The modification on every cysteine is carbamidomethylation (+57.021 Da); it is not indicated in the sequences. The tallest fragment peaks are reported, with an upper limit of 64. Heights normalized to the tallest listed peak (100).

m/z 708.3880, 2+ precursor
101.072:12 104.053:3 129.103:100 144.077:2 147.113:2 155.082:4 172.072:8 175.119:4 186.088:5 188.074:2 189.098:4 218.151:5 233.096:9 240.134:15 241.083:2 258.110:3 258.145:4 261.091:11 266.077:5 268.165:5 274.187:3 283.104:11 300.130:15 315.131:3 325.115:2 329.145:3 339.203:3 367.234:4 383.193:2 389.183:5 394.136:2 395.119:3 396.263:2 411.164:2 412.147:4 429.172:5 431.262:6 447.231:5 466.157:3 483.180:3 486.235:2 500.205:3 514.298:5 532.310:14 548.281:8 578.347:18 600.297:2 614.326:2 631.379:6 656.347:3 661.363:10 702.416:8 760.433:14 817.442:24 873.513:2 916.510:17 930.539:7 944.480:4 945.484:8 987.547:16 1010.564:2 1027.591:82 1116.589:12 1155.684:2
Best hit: MEKPGIVITGASGR
Posterior probability: 0.99
Mods: none
Molecular formula: C60H106N18O19S
Monoisotopic mass: 1414.7602 Da
Matched intensity: 36%
Bond coverage: 9 of 13
Precursor neutral mass: 1414.761 Da
Assigned peaks: y(11) (1027.591), y(12)^2 (578.347), y(8) (760.433), b(2) (261.091), y(7) (661.363), a(2) (233.096), y(6) (548.281), y(10) (930.539), y(11)^2 (514.298), b(3) (389.183), y(5) (447.231), int. PGI (268.165), y(1) (175.119), int. PGIV (367.234), imm. M (104.053), b(6) (656.347), b(4) (486.235), int. KPGI (396.263), y(9) (873.513), y(11)-NH3 (1010.564), y(12) (1155.684)
Probable co-eluting peptide: NGQEAVDAVTGGVAK, 2+, precursor 708.36. Ions: y(1) (147.113), b(2) (172.072), y(2) (218.151), b(3) (300.130), b(4) (429.172), y(5) (431.262), y(6) (532.310), y(7) (631.379), y(8) (702.416), y(9) (817.442), y(10) (916.510), y(11) (987.547), y(12) (1116.589)

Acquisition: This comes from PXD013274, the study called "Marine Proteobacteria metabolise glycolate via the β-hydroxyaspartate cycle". Origin (species): Paracoccus denitrificans PD1222. The protein sample was treated with trypsin for digestion. The peptides were measured on Q Exactive.